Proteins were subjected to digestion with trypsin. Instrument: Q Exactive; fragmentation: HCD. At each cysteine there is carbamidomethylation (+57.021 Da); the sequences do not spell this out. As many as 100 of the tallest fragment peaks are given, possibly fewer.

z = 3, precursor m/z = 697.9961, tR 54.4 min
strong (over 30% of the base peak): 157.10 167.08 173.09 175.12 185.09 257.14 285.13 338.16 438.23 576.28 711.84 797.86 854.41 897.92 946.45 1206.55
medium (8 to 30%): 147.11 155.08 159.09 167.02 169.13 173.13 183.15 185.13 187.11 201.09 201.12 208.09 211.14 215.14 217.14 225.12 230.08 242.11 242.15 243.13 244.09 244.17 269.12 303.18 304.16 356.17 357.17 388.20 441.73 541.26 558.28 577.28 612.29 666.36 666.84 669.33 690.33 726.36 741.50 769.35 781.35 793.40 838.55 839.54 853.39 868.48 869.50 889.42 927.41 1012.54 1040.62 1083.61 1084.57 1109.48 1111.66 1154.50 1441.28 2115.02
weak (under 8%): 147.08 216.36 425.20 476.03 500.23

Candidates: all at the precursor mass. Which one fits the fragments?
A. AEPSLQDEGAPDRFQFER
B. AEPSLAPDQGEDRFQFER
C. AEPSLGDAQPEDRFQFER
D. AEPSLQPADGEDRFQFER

The answer is C.

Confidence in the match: 99%
Fragment matches:
m/z 175.12: y1
m/z 304.16: y2
m/z 726.36: y5
m/z 441.73: y6^2
m/z 612.29: y9^2
m/z 711.84: y11^2
m/z 769.35: y12^2
m/z 797.86: y13^2
m/z 854.41: y14^2
m/z 897.92: y15^2
m/z 946.45: y16^2
m/z 201.09: b2
m/z 1109.48: y8-NH3
m/z 1206.55: y9-NH3
m/z 889.42: y15-NH3^2
m/z 173.09: a2
m/z 244.09: GDA internal
m/z 357.17: LGDA internal
m/z 541.26: PSLGDA internal